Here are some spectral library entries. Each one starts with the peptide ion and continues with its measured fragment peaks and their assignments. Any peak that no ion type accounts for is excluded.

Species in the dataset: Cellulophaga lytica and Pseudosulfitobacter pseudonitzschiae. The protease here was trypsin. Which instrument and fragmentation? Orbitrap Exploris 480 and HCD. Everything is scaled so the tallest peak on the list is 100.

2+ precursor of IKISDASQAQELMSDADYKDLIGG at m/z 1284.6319
	242.186	29.9 [b2]
	292.166	8.8 [int(YK)]
	342.203	8.4 [int(DLI)]
	355.271	20.7 [b3]
	357.214	13.9 [int(KDL)]
	442.300	10.3 [b4]
	470.298	22.4 [int(KDLI)]
	557.331	41.0 [b5]
	602.355	29.7 [y6]
	628.368	21.6 [b6]
	715.399	17.5 [b7]
	748.389	10.8 [y7-NH3]
	765.415	47.2 [y7]
	825.447	7.8 [b8-H2O]
	843.458	33.2 [b8]
	880.439	14.9 [y8]
	902.425	11.8 [b17^2]
	914.495	38.6 [b9]
	934.447	9.9 [y9-NH3]
	951.479	22.6 [y9]
	1042.551	31.2 [b10]
	1066.508	11.8 [y10]
	1096.518	19.6 [b20-H2O^2]
	1105.521	100.0 [b20^2]
	1153.050	16.2 [b21-H2O^2]
	1153.544	58.7 [y11]
	1162.063	96.3 [b21^2]
	1171.594	44.2 [b11]
	1209.593	17.0 [b22-H2O^2]
	1218.604	84.9 [b22^2]
	1247.121	14.3 [b23^2]
	1275.627	30.9 [p-H2O^2]
	1397.672	22.6 [y13]
	1415.723	43.2 [b13]
	1502.738	10.6 [b14]
	1526.712	13.2 [y14]
	1617.777	20.4 [b15]
	1654.768	9.1 [y15]
	1688.819	8.4 [b16]
	1725.812	12.6 [y16]
	1803.838	22.6 [b17]
	1966.901	8.1 [b18]
Conf.: firm, 98%

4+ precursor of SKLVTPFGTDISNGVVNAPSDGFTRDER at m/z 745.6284
	120.081	17.7 [immonium F]
	175.119	15.4 [y1]
	304.162	57.3 [y2]
	428.288	19.5 [b4]
	440.717	21.8 [y7^2]
	529.337	16.5 [b5]
	590.272	34.9 [y10^2]
	625.791	21.6 [y11^2]
	682.814	58.0 [y12^2]
	709.371	10.3 [b14^2]
	732.348	100.0 [y13^2]
	781.886	11.4 [y14^2]
	782.382	13.6 [y14^2 isotope]
	810.393	29.4 [y15^2]
	867.416	23.1 [y16^2]
	880.430	13.9 [y7]
	902.417	18.6 [y17-NH3^2]
	910.933	35.1 [y17^2]
	911.442	45.3 [y17^2 isotope]
	1046.553	20.4 [b10]
Conf.: firm, 98%

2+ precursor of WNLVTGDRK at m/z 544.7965
	129.102	18.9 [y1-H2O]
	147.113	12.8 [y1]
	159.092	80.1 [immonium W]
	200.141	4.9 [int(NL-CO)]
	228.135	5.7 [int(NL)]
	284.103	45.4 [b2-NH3]
	301.130	71.0 [b2]
	303.213	13.4 [y2]
	394.736	5.2 [y7^2]
	397.187	6.6 [b3-NH3]
	414.214	30.3 [b3]
	430.208	5.0 [int(TGDR)]
	451.758	10.9 [y8^2]
	458.236	4.1 [y4-NH3]
	475.262	19.1 [y4]
	513.281	3.8 [b4]
	536.284	40.6 [p-NH3^2]
	558.300	3.9 [y5-H2O]
	559.288	4.0 [y5-NH3]
	576.311	100.0 [y5]
	675.380	85.6 [y6]
	788.464	85.3 [y7]
	885.478	6.6 [y8-NH3]
	902.506	44.8 [y8]
Conf.: firm, 99%

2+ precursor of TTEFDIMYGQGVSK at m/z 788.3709
	102.055	7.4 [immonium E]
	120.081	4.4 [immonium F]
	129.102	8.9 [y1-H2O]
	130.086	18.0 [y1-NH3]
	147.113	7.6 [y1]
	157.097	9.6 [int(GV)]
	175.108	26.0 [a2]
	185.092	48.8 [b2-H2O]
	203.103	29.1 [b2]
	213.088	3.8 [int(TE-H2O)]
	231.099	6.7 [int(TE)]
	234.146	19.9 [y2]
	314.135	44.5 [b3-H2O]
	332.146	22.0 [b3]
	333.215	4.5 [y3]
	374.136	11.8 [int(EFD-H2O)]
	376.189	5.2 [int(FDI)]
	390.236	24.1 [y4]
	392.146	13.4 [int(EFD)]
	461.202	4.4 [b4-H2O]
	479.211	5.4 [b4]
	493.191	6.9 [int(TEFD)]
	501.268	4.3 [y5-NH3]
	518.294	5.8 [y5]
	575.316	57.3 [y6]
	594.240	19.7 [b5]
	689.316	6.4 [b6-H2O]
	707.323	6.9 [b6]
	738.379	74.8 [y7]
	851.411	4.0 [y8-H2O]
	852.400	3.7 [y8-NH3]
	869.420	100.0 [y8]
	982.504	43.0 [y9]
	1097.530	55.4 [y10]
	1244.600	46.3 [y11]
	1355.638	4.5 [y12-H2O]
	1373.644	21.7 [y12]
Conf.: firm, 99%

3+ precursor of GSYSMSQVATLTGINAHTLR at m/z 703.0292
	136.076	100.0 [immonium Y]
	200.139	36.3 [int(QV-CO)]
	216.098	23.9 [int(SQ)]
	223.108	10.1 [int(SY-CO)]
	228.135	17.3 [int(QV)]
	251.103	12.2 [int(SY)]
	290.114	23.1 [b3-H2O]
	315.166	12.9 [int(SQV)]
	377.145	16.5 [b4-H2O]
	389.251	14.4 [y3]
	395.156	16.6 [b4]
	441.253	7.3 [y8^2]
	491.775	21.2 [y9^2]
	526.311	12.5 [y4]
	548.323	16.1 [y10^2]
	597.346	12.2 [y5]
	598.840	15.5 [y11^2]
	625.357	11.2 [y12-H2O^2]
	634.362	33.7 [y12^2]
	683.893	22.3 [y13^2]
	711.391	39.3 [y6]
	738.920	8.4 [y14-H2O^2]
	739.413	11.4 [y14-NH3^2]
	747.919	9.4 [y14^2]
	782.436	9.5 [y15-H2O^2]
	824.472	11.7 [y7]
	856.962	13.2 [y16^2]
	881.496	63.8 [y8]
	900.472	20.7 [y17^2]
	982.544	88.0 [y9]
	1095.629	33.5 [y10]
	1196.675	46.3 [y11]
	1267.714	47.5 [y12]
	1366.778	10.3 [y13]
Conf.: firm, 99%